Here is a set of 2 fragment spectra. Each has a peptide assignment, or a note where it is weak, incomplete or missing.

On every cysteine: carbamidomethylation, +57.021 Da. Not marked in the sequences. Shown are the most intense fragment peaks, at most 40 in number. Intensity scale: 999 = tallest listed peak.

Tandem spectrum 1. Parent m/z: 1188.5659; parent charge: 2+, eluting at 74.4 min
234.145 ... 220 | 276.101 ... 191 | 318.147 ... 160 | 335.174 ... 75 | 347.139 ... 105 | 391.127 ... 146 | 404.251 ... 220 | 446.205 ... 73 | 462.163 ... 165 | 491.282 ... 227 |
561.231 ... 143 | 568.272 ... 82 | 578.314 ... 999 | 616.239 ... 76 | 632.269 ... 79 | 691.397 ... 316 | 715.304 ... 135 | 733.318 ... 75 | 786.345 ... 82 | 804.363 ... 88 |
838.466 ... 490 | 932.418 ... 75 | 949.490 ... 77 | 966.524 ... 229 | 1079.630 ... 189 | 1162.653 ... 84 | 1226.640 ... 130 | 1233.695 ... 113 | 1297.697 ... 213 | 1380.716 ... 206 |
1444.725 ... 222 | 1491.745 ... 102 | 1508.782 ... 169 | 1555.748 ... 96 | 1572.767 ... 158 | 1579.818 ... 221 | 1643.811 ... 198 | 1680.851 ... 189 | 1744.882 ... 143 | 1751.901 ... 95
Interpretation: VAM[Oxidation]QDATAQMAM[Dioxidation]LQFISSGLSK (70%); alternatively VAM[Oxidation]QDATAQM[Dioxidation]AMLQFISSGLSK (20%)
Explained peaks (first sequence): [(234.145, "y2"), (276.101, "internal-M[Oxidation]Q"), (318.147, "b3"), (347.139, "internal-AM[Oxidation]Q"), (391.127, "internal-M[Oxidation]QD"), (404.251, "y4"), (446.205, "b4"), (462.163, "internal-AM[Oxidation]QD"), (491.282, "y5"), (561.231, "b5"), (568.272, "b6-CH4SO"), (578.314, "y6"), (632.269, "b6"), (691.397, "y7"), (715.304, "b7-H2O"), (733.318, "b7"), (786.345, "b8-H2O"), (804.363, "b8"), (838.466, "y8"), (932.418, "b9"), (949.490, "y9-NH3"), (966.524, "y9"), (1444.725, "y13"), (1555.748, "y14-NH3"), (1572.767, "y14"), (1643.811, "y15"), (1744.882, "y16")]

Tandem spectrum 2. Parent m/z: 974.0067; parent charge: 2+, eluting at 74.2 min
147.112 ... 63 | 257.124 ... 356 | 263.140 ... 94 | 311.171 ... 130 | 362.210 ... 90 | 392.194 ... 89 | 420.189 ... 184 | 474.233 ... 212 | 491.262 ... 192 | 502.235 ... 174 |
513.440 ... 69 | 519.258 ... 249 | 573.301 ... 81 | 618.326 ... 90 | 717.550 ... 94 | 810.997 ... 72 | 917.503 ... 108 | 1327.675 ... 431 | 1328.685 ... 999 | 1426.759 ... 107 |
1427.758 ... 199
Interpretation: SVAGGFVYTYKLVNNGEK at M+1 (60%)
Explained peaks: [(147.112, "y1"), (491.262, "a6"), (519.258, "b6"), (618.326, "b7"), (1328.685, "y11"), (1427.758, "y12")]

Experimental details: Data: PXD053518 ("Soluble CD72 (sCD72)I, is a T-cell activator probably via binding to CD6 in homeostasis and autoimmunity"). Organism: Homo sapiens. Protein digestion was performed with trypsin. Instrument = Q Exactive HF; fragmentation = HCD.